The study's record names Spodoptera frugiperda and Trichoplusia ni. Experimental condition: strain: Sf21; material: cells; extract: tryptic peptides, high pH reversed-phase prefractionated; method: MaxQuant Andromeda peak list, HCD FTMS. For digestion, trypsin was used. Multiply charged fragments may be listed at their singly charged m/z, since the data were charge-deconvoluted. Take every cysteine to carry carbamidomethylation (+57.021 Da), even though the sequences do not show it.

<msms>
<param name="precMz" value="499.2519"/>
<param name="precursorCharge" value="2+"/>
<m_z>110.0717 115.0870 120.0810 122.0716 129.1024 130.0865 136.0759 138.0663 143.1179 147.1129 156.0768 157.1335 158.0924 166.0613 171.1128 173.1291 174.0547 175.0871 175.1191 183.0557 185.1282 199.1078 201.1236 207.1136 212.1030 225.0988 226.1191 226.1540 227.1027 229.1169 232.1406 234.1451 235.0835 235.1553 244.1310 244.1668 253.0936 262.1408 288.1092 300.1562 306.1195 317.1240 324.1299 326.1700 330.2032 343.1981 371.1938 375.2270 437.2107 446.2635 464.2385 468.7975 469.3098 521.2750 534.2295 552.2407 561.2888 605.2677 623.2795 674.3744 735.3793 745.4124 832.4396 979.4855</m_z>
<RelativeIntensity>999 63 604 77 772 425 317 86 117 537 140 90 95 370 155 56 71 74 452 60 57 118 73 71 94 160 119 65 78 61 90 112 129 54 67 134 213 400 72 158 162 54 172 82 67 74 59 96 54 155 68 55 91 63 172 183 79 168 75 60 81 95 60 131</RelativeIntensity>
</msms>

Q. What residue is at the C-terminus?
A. K, lysine.

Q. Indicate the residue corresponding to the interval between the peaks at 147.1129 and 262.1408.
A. The observed gap, 115.0279, agrees with the residue mass of aspartate (D), 115.0269.

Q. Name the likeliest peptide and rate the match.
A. [Formyl]-HSAIDALDK, 90%

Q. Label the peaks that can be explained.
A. 147.1129 (y1); 262.1408 (y2); 375.2270 (y3); 446.2635 (y4); 561.2888 (y5); 674.3744 (y6); 745.4124 (y7); 832.4396 (y8); 166.0613 (b1); 253.0936 (b2); 324.1299 (b3); 437.2107 (b4); 552.2407 (b5); 623.2795 (b6); 129.1024 (y1-18); 130.0865 (y1-17); 244.1310 (y2-18); 235.0835 (b2-18); 306.1195 (b3-18); 534.2295 (b5-18); 605.2677 (b6-18); 138.0663 (a1); 225.0988 (a2); 157.1335 (internal AI-28); 185.1282 (internal AI); 201.1236 (internal ID-28); 229.1169 (internal ID); 300.1562 (internal AID); 371.1938 (internal AIDA); 110.0717 (imm. H)

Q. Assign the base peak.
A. Identity of m/z 110.0717: imm. H - the immonium ion of histidine.

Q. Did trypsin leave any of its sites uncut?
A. No missed sites.

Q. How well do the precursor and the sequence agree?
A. Since the calculated m/z is 499.2511, the error works out to +1.6 ppm.

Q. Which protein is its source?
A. Perilipin-4 isoform X1 (LOC118268825, A0A9R0E3V7, Spodoptera frugiperda), residues 72 to 80; number of other genes with the same peptide: 1.